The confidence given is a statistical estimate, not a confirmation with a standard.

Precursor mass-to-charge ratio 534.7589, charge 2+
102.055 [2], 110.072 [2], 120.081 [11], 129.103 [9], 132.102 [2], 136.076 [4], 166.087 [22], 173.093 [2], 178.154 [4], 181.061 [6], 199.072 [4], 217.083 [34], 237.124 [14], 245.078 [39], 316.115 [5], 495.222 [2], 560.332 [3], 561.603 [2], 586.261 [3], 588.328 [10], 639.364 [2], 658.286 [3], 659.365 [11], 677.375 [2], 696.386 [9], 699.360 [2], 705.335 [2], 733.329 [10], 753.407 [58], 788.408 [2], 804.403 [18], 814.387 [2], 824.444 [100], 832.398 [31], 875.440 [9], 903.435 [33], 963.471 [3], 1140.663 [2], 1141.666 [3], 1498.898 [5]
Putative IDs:
1. DEAGGRFVAF	99%
Theoretical neutral mass: 1067.5036 Da | Cleavages seen: 8 of 9 | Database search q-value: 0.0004 | Protein: Ubiquitin recognition factor in ER-associated degradation protein 1 (UFD1, Q92890) | Species: Homo sapiens | Precursor neutral mass: 1067.503 Da
Fragment matches:
mz,ion
166.087,y1
237.124,y2
639.364,y5
696.386,y6
753.407,y7
824.444,y8
245.078,b2
316.115,b3
586.261,b6
733.329,b7
832.398,b8
903.435,b9
814.387,b8-18
217.083,a2
705.335,a7
804.403,a8
875.440,a9
102.055,E immonium
120.081,F immonium

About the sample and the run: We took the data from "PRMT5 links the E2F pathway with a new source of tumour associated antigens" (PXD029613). The sample is from Homo sapiens. Conditions of this sample: strain: HCT116; material: colon cancer cells. The spectra come from peptides that were not subjected to protease digestion. Data acquired on Orbitrap Fusion Lumos.